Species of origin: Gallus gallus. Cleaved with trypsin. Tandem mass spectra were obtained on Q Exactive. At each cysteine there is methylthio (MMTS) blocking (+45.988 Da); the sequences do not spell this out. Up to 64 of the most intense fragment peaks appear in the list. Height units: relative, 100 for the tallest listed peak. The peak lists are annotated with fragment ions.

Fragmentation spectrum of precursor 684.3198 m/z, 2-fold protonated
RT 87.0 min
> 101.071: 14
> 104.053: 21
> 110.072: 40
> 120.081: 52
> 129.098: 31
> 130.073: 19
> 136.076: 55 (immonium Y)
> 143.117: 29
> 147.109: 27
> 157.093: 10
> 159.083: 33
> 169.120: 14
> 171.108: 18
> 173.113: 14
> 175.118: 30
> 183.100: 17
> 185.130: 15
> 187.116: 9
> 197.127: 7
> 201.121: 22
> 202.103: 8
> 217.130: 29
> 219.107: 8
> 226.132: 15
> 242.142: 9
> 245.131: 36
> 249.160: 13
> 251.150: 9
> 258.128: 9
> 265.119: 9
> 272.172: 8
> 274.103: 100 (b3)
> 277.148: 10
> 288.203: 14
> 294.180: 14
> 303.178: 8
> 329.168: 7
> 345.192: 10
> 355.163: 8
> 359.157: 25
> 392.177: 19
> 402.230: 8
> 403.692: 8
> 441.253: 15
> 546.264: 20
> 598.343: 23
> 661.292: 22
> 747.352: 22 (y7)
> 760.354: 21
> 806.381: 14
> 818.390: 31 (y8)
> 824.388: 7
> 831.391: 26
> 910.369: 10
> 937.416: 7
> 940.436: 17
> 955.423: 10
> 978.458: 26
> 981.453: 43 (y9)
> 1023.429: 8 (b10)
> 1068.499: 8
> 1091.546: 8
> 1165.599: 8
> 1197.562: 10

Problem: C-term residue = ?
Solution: Residue: lysine (K).

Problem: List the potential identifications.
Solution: TGDIYACPVGTPK - confident, 99%

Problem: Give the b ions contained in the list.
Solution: b3 and b10.